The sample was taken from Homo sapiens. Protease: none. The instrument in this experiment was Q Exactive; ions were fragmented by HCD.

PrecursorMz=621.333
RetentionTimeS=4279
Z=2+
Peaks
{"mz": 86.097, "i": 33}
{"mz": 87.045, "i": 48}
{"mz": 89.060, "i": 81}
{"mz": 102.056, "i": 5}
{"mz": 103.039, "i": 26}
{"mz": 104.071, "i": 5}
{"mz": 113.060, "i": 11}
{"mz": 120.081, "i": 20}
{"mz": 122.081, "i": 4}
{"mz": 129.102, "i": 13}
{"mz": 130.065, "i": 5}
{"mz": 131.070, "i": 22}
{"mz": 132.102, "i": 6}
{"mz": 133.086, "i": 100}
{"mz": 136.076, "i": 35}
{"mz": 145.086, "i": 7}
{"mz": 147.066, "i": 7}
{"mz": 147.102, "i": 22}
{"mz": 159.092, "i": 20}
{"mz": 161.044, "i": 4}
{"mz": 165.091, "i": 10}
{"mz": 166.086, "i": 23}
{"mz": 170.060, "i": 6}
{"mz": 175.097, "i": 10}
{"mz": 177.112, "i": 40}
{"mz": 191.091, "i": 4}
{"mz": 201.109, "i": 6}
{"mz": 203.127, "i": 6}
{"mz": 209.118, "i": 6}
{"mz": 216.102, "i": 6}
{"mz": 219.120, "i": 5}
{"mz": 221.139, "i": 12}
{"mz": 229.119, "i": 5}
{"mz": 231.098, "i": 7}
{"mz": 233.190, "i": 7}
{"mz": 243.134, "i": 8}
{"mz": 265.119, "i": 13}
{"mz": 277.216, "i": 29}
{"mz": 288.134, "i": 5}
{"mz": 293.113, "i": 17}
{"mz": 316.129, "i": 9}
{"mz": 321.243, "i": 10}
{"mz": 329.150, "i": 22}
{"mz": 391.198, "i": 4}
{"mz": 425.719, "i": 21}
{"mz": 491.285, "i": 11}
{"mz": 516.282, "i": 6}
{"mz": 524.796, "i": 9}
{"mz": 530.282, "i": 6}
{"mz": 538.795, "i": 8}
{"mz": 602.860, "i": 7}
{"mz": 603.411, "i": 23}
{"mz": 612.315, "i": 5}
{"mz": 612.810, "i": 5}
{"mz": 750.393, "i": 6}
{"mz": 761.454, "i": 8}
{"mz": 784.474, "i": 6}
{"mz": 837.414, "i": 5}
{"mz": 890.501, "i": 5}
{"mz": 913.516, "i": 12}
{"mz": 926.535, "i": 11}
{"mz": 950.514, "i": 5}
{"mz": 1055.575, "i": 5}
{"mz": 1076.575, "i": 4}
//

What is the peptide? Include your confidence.
WEKKVIEYF (firm, 99%)

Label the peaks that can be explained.
86.097 imm. L/I
102.056 imm. E
120.081 imm. F
136.076 imm. Y
159.092 imm. W
166.086 y1
288.134 a2
316.129 b2
329.150 y2
530.282 b8-NH3^2+
538.795 b8^2+
612.810 precursor-NH3^2+
784.474 b6
913.516 b7
926.535 y7
1055.575 y8
1076.575 b8

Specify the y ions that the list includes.
y1, y2, y7 and y8.

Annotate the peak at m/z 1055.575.
m/z 1055.575 is assigned as y8, that is, the last 8 residues (EKKVIEYF), charge 1+.

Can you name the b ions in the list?
b2, b6, b7 and b8.